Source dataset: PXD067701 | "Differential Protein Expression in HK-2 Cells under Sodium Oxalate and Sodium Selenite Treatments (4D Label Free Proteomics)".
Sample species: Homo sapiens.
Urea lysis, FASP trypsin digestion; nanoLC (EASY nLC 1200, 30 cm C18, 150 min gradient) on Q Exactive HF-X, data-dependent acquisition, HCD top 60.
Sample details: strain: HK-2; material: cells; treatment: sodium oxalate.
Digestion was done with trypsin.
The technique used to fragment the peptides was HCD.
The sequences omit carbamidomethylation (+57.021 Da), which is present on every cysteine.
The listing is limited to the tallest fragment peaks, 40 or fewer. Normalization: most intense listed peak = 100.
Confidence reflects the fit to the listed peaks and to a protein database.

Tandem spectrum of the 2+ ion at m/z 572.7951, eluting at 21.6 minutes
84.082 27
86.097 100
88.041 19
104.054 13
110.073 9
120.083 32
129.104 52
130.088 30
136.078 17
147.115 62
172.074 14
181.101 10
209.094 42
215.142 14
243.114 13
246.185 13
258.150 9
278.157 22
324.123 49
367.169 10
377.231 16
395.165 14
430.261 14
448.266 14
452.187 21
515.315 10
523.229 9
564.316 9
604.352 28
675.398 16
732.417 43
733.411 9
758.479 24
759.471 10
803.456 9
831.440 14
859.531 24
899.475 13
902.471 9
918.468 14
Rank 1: EPDAGAGVAVMK 0.99
Mods: none
Elemental formula: C48H81N13O17S
Calculated monoisotopic mass: 1143.5594 Da
Matched intensity: 55%
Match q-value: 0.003
Protein: Enoyl-CoA delta isomerase 1, mitochondrial (ECI1, P42126)
Protein positions: 50-61
Protein's organism: Homo sapiens
Measured neutral mass: 1143.576 Da
Termini: one end was not made by the enzyme
Fragment annotation: 147.115 y1, 278.157 y2, 377.231 y3, 448.266 y4, 604.352 y6, 675.398 y7, 732.417 y8, 803.456 y9, 129.104 y1-H2O, 130.088 y1-NH3, 209.094 b2-H2O, 324.123 b3-H2O, 395.165 b4-H2O, 452.187 b5-H2O, 523.229 b6-H2O, 84.082 K-NH3 immonium, 88.041 D immonium, 104.054 M immonium